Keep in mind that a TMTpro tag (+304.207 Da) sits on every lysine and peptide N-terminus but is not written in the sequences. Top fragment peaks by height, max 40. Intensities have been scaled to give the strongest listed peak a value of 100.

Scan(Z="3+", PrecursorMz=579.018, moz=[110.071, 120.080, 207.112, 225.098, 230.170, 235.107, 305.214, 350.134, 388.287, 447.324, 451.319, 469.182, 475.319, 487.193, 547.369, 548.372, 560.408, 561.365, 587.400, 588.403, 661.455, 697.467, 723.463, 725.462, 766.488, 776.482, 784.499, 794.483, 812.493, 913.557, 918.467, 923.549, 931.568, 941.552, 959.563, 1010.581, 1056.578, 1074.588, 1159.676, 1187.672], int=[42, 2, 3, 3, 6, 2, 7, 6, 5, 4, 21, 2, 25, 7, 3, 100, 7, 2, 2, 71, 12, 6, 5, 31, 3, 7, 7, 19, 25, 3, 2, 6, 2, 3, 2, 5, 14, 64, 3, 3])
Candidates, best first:
  GLLHSFDLPK (near certain)
Modifications: only the fixed ones
Formula: C69[13C]14H133N15[15N]4O20
Monoisotopic mass: 1734.0325 Da
Matched intensity: 94%
Cleavages seen: 8 of 9
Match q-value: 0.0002
Neutral mass: 1734.032 Da
Interpreted peaks: 451.319 = y1 +K; 548.372 = y2 +P; 661.455 = y3 +L; 776.482 = y4 +D; 923.549 = y5 +F; 1010.581 = y6 +S; 475.319 = b2 +GL; 588.403 = b3 +L; 725.462 = b4 +H; 812.493 = b5 +S; 959.563 = b6 +F; 1074.588 = b7 +D; 1187.672 = b8 +L; 794.483 = b5-H2O; 941.552 = b6-H2O; 1056.578 = b7-H2O; 447.324 = a2; 560.408 = a3; 697.467 = a4; 784.499 = a5; 931.568 = a6; 1159.676 = a8; 207.112 = int(SF-CO); 225.098 = int(HS); 235.107 = int(SF); 350.134 = int(SFD); 487.193 = int(HSFD); 110.071 = immonium H; 120.080 = immonium F; 305.214 = tag ion

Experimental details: Taxon: Mus musculus. Experimental condition: strain: C57BL/6J; genotype: wild type; mixed in run: ages 6, 15, 24 and 30 months. The proteins underwent trypsin digestion. The experiment used Orbitrap Fusion Lumos as its mass spectrometer.